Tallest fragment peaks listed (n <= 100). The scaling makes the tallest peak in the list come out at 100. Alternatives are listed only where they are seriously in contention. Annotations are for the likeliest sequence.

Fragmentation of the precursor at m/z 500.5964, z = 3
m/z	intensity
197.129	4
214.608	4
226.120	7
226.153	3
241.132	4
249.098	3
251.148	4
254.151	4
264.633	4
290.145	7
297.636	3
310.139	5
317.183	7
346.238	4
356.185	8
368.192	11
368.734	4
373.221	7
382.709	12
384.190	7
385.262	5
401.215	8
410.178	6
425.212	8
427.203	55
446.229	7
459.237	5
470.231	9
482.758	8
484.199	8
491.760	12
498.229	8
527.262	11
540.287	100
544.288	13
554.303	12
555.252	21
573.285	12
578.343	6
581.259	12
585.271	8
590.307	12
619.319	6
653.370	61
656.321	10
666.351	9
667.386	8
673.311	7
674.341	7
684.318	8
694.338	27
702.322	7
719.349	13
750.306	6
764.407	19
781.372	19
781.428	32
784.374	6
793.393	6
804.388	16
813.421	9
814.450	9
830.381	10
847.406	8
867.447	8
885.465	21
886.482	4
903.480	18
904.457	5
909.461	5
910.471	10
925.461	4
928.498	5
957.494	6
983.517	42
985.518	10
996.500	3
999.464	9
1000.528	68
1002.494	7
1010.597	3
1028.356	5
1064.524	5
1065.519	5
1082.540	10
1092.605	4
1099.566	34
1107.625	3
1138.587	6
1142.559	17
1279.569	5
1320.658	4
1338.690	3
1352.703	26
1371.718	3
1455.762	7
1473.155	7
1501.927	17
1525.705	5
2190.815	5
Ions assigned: 290.145 (y2 +DR), 427.203 (y3 +H), 540.287 (y4 +L), 653.370 (y5 +I), 781.428 (y6 +Q), 928.498 (y7 +F), 985.518 (y8 +G), 1099.566 (y9 +N), 1352.703 (y12 +GT(-h2o)L), 401.215 (b4), 719.349 (b7 +NGF), 847.406 (b8 +Q), 410.178 (y3-NH3), 764.407 (y6-NH3), 382.709 (y6-NH3 2+), 1082.540 (y9-NH3), 498.229 (b5-NH3), 555.252 (b6-NH3), 702.322 (b7-NH3), 830.381 (b8-NH3), 373.221 (a4), 254.151 (internal-GT(-h2o)L), 368.192 (internal-GT(-h2o)LN)
Shortlist:
1. FGT(-h2o)LNGFQILHDR (prob. 85%)
Modified residues: dehydration on T3 | Monoisotopic mass: 1498.7681 Da | Precursor error: -0.5 ppm | Matched intensity: 41% | Bonds covered: 9 of 12 | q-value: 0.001 | Stretches of unproven order: G2-L4, D12-R13

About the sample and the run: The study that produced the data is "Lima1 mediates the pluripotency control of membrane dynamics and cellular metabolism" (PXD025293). organism=Mus musculus. The sample: treatment: proximity-dependent biotinylation of Lima1 interactors; extract: anti-biotin antibody enrichment of biotinylated peptides. Peptides were produced with trypsin as the protease. Instrument: timsTOF Pro. The peak lists were processed by MaxQuant, which moves fragments of known charge to their 1+ m/z.